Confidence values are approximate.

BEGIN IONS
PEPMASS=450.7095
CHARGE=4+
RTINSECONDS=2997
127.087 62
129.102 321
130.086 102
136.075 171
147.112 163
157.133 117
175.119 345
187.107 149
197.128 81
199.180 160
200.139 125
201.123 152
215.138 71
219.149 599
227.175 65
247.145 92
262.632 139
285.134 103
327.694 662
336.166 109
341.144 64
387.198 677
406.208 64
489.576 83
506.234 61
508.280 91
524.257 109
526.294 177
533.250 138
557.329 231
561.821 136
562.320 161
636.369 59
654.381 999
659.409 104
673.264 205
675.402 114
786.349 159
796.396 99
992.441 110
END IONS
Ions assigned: 387.198 [y3]; 175.119 [y1]; 786.349 [y6]; 262.632 [y4²⁺]; 524.257 [y4]; 336.166 [y5²⁺]; 489.576 [y12³⁺]; 341.144 [internal PQD]; 506.234 [y8²⁺]
Peptide: M[Oxidation]ADIRDAPQDFHPDR (confidence 0.99)
Elemental formula: C75H114N24O26S | Calculated monoisotopic mass: 1798.8057 Da | Mass error: +1.8 ppm | Matched intensity: 23% | Source protein: Filamin-A (FLNA, P21333) | Species: Homo sapiens | Neutral mass: 1798.809 Da | Order taken from the database: M1-D3, I4-A7, P8-Q9, P13-D14

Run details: The material is from Homo sapiens. The sample: material: lung tissue; clinical group: adjacent non-malignant lung tissue; method: nanoLC-MS/MS, Q Exactive Plus, data-dependent, label-free. Ions fragmented via HCD.